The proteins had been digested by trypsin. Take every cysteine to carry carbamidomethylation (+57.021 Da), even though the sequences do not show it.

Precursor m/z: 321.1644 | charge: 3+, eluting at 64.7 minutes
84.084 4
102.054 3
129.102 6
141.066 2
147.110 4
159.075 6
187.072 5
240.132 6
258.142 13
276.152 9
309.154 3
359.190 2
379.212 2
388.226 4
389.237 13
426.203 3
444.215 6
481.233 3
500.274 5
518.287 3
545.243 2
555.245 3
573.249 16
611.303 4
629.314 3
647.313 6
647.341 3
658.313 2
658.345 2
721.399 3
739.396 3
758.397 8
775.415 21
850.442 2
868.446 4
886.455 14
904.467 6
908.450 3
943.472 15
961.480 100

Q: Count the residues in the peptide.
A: Residue count: 8.

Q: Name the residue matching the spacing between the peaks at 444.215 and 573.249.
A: The interval measures 129.034 and matches glutamate (E), residue mass 129.043.

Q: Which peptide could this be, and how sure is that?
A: GEKEELEK (high)

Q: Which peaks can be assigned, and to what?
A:
| m/z | ion |
|---|---|
| 102.054 | imm E |
| 129.102 | y1-H2O |
| 147.110 | y1 |
| 159.075 | a2 |
| 187.072 | b2 |
| 258.142 | y2-H2O |
| 276.152 | y2 |
| 379.212 | y6-H2O++ |
| 389.237 | y3 |
| 426.203 | b4-H2O |
| 444.215 | b4 |
| 500.274 | y4-H2O |
| 518.287 | y4 |
| 555.245 | b5-H2O |
| 573.249 | b5 |
| 629.314 | y5-H2O |
| 647.313 | y5 |
| 758.397 | y6-NH3 |
| 775.415 | y6 |
| 886.455 | y7-H2O |
| 904.467 | y7 |
| 961.480 | p |